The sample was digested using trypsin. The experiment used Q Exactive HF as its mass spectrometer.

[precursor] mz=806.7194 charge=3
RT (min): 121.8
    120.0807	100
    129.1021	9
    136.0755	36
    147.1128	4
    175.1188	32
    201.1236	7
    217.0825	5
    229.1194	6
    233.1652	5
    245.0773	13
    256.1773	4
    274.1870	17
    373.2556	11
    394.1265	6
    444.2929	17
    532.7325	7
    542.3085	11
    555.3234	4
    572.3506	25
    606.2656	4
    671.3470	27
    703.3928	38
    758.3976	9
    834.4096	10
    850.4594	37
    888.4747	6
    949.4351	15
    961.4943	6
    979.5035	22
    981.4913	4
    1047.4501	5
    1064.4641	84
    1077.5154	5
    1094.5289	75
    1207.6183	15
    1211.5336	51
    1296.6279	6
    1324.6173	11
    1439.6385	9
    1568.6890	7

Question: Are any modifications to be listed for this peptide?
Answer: The answer is no.

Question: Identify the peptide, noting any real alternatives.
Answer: RVTGQEYDDFIDEFMQAVVR
Estimated confidence: very strong

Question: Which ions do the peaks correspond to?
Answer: b2-17^2+ (120.0807) | imm. Y (136.0755) | y1 (175.1188) | internal VT (201.1236) | internal DE-28 (217.0825) | internal ID (229.1194) | internal DE (245.0773) | b2 (256.1773) | y2 (274.1870) | y3 (373.2556) | internal YDD (394.1265) | y4 (444.2929) | b9^2+ (532.7325) | b5 (542.3085) | y5-17 (555.3234) | y5 (572.3506) | b10^2+ (606.2656) | b6 (671.3470) | y6 (703.3928) | b7 (834.4096) | y7 (850.4594) | b8 (949.4351) | y8-18 (961.4943) | y8 (979.5035) | b9 (1064.4641) | y9 (1094.5289) | y10 (1207.6183) | b10 (1211.5336) | a11 (1296.6279) | b11 (1324.6173) | b12 (1439.6385) | b13 (1568.6890)

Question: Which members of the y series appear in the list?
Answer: y1, y2, y3, y4, y5, y6, y7, y8, y9 and y10.

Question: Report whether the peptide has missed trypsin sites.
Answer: 1 in total, after R1.

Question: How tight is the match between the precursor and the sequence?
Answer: The theoretical m/z is 806.7180, which gives an error of +1.7 ppm.